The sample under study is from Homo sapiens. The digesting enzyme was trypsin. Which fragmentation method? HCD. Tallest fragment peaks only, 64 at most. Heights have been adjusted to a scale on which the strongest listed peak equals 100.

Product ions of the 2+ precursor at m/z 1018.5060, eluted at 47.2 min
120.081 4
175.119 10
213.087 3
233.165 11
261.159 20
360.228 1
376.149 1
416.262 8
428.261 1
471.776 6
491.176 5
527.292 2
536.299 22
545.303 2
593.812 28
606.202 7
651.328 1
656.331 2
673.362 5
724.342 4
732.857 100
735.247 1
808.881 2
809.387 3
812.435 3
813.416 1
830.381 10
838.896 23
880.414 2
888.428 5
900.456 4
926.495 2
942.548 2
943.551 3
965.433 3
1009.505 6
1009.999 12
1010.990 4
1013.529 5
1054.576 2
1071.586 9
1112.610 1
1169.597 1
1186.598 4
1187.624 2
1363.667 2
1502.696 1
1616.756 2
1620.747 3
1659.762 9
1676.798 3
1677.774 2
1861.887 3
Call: FLVPDYN(deam)DEIRQEQLR
Confidence: 99%
Could also be: none found
PTMs: deamidation on N7
Formula: C90H138N24O30
Error: -1.8 ppm
Explained intensity: 87%
Bonds covered: 11 of 15
Taxon: Homo sapiens
Observed mass: 2034.997 Da
Order taken from the database: F1-L2, P4-D5, I10-R11, Q14-L15
Fragment annotation: 175.119 [y1]; 416.262 [y3]; 545.303 [y4]; 673.362 [y5]; 942.548 [y7]; 1071.586 [y8]; 536.299 [y8++]; 593.812 [y9++]; 651.328 [y10++]; 732.857 [y11++]; 1676.798 [y13]; 838.896 [y13++]; 888.428 [y14++]; 261.159 [b2]; 360.228 [b3]; 965.433 [b8]; 1620.747 [b13]; 1861.887 [b15]; 527.292 [y4-H2O]; 656.331 [y5-NH3]; 812.435 [y6-NH3]; 1169.597 [y9-NH3]; 724.342 [y11-NH3++]; 1659.762 [y13-NH3]; 830.381 [y13-NH3++]; 233.165 [a2]; 1009.505 [precursor-H2O++]; 1009.999 [precursor-NH3++]; 213.087 [int(PD)]; 376.149 [int(PDY)]; 491.176 [int(PDYN(deam))]; 606.202 [int(PDYN(deam)D)]; 735.247 [int(PDYN(deam)DE)]; 120.081 [imm F]; 943.551 [y7 iso1]